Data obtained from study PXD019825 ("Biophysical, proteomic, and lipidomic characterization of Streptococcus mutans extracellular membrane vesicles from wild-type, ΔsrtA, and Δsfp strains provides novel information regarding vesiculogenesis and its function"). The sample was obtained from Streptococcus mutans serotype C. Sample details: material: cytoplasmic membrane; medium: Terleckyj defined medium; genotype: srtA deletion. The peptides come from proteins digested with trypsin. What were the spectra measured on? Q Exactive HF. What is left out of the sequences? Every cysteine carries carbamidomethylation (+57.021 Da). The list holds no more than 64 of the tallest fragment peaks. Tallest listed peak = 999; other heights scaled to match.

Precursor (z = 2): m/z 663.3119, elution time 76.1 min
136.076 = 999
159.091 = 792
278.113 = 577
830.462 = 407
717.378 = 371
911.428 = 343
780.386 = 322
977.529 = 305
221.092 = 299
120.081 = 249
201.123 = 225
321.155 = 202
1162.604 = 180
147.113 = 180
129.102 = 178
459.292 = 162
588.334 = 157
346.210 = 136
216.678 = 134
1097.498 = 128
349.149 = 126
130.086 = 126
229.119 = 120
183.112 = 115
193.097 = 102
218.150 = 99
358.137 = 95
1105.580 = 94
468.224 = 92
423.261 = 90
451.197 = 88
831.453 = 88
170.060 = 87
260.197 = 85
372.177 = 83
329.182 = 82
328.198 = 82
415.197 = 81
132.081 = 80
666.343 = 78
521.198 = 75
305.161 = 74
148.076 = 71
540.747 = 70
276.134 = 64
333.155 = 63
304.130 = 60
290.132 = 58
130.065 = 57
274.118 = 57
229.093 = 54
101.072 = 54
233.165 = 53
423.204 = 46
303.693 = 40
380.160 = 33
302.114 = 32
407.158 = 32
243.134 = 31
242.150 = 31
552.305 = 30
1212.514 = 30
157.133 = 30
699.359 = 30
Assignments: 147.113 y1 +K | 260.197 y2 +I | 423.261 y3 +Y | 552.305 y4 +E | 666.343 y5 +N | 780.386 y6 +N | 911.428 y7 +M | 1097.498 y8 +W | 1212.514 y9 +D | 229.119 b2 +LD | 415.197 b3 +W | 129.102 y1-H2O | 130.086 y1-NH3 | 540.747 y8-NH3++ | 201.123 a2 | 358.137 internal NNE | 407.158 internal NEY | 521.198 internal NNEY | 136.076 imm(Y) | 159.091 imm(W)
Hits:
* LDWMNNEYIK	0.99
Modifications: none
Molecular formula: C60H88N14O18S
Calculated mass: 1324.6122 Da
Bonds covered: 9 of 9
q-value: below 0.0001
Protein: Glutamate--tRNA ligase (gltX, Q8DVX9)
Protein positions: 324-333
Precursor neutral mass: 1324.609 Da
Order not shown by the fragments: none
Likely also present: YGGAFLEELQAK [z=2] - 218.150 y2 | 221.092 b2 | 278.113 b3 | 346.210 y3 | 349.149 b4 | 459.292 y4 | 588.334 y5 | 717.378 y6 | 830.462 y7 | 977.529 y8 | 1105.580 y10 | 1162.604 y11